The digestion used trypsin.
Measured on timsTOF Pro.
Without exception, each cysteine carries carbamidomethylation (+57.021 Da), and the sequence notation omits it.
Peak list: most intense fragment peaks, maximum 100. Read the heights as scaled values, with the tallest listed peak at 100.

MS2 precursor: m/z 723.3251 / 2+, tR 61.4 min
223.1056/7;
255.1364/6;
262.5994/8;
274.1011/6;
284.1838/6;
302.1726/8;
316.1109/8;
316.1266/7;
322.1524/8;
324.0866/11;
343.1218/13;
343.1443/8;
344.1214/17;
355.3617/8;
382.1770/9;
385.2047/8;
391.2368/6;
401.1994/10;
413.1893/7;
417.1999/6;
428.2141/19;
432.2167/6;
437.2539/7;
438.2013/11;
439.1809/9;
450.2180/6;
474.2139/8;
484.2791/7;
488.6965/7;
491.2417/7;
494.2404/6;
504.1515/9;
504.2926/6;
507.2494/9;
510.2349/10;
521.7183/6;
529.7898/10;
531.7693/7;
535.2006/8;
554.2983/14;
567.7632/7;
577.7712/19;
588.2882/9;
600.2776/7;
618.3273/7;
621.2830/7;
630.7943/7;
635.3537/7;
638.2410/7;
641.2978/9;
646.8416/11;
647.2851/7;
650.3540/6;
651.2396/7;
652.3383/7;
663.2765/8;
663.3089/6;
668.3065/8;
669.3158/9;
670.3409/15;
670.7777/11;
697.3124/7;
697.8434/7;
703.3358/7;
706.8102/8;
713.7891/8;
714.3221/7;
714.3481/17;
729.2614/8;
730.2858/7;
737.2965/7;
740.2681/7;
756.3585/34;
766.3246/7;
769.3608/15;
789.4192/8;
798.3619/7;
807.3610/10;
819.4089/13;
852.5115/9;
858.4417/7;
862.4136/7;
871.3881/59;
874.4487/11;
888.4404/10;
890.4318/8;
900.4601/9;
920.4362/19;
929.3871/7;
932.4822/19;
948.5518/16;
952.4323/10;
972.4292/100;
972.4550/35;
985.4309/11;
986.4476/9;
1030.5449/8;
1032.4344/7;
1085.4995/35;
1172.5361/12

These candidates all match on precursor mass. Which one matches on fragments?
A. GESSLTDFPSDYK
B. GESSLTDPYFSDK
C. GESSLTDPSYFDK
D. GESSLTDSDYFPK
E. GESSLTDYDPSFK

D
Matched fragment ions of the b and y series: 7 for A, 7 for B, 7 for C, 10 for D and 7 for E.

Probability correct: 99%
Peak assignments: 274.1011 [b3]; 343.1218 [b4-18]; 391.2368 [y3]; 474.2139 [b5]; 554.2983 [y4]; 577.7712 [y10-18^2]; 621.2830 [y11-18^2]; 669.3158 [y5]; 714.3221 [precursor-18^2]; 756.3585 [y6]; 871.3881 [y7]; 972.4292 [y8]; 1085.4995 [y9]; 1172.5361 [y10]